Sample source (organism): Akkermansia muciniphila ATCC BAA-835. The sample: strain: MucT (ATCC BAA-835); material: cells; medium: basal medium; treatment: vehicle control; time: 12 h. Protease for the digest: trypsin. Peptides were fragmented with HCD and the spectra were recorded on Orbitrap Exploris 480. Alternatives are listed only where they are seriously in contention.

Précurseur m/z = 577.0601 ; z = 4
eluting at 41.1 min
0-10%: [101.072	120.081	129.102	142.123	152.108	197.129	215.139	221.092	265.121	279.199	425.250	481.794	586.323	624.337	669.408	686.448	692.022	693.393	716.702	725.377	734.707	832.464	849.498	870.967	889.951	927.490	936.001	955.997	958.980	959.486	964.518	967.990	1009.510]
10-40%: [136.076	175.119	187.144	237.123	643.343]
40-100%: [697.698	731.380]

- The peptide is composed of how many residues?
  18 residues in total.

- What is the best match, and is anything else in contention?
  ITYGNSERFFQIYELLRR
Assignment confidence: 99%

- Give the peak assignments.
  697.698 [y16 3+]; 731.380 [y17 3+]; 643.343 [y15 3+]; 187.144 [a2]; 136.076 [immonium Y]; 237.123 [int(TY-CO)]; 175.119 [y1]; 215.139 [b2]; 955.997 [y15-NH3 2+]; 624.337 [y14 3+]; 964.518 [y15 2+]; 849.498 [y6]; 425.250 [y6 2+]; 832.464 [y6-NH3]; 279.199 [y4 2+]; 586.323 [y13 3+]; 120.081 [immonium F]; 669.408 [y5-NH3]; 936.001 [y14 2+]; 481.794 [y7 2+]; 101.072 [immonium Q]; 265.121 [int(TY)]; 197.129 [b2-H2O]; 927.490 [y14-NH3 2+]; 221.092 [int(YG)]